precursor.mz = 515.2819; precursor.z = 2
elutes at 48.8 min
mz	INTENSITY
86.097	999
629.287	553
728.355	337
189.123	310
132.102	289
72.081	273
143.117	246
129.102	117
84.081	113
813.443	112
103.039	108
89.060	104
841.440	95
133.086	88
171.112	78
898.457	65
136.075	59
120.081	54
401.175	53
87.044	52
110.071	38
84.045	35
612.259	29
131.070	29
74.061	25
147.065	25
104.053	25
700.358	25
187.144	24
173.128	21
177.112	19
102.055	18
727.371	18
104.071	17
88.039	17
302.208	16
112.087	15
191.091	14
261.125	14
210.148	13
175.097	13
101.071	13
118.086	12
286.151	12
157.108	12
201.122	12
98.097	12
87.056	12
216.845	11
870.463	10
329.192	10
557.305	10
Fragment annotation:
- y1+ +L, 132.10
- y2+ +G, 189.12
- y3+ +L, 302.21
- b2+ +RE, 286.15
- b3+ +D, 401.18
- b5+ +LD, 629.29
- b6+ +V, 728.36
- b7+ +L, 841.44
- b8+ +G, 898.46
- y2-H2O+, 171.11
- b5-NH3+, 612.26
- a6+, 700.36
- a7+, 813.44
- a8+, 870.46
- imm V, 72.08
- imm E-H2O, 84.05
- imm L/I, 86.10
- imm D, 88.04
- imm E, 102.06
- imm R-NH3, 112.09
Leading candidate: REDLDVLGL (confidence 0.99)
Modifications: none; Calculated mass: 1028.5502 Da; Precursor error: -0.9 ppm; Intensity explained: 71%; Backbone bonds with an ion: 6 of 8; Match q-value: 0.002; Stretches of unproven order: R1-E2, L4-D5

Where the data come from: Sampled organism(s): Homo sapiens. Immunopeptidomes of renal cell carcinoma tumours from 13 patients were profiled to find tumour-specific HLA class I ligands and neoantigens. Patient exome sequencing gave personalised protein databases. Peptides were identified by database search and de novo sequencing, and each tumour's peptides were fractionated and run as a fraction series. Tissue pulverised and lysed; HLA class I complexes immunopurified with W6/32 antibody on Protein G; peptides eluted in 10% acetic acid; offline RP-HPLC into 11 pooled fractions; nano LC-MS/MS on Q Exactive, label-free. Recorded for this sample: material: kidney tumour tissue; clinical group: renal cell carcinoma; extract: HLA class I immunopeptides (W6/32 immunoprecipitation); fraction: 6. The peptides were analyzed without enzymatic digestion. The measurements were made on Q Exactive HF.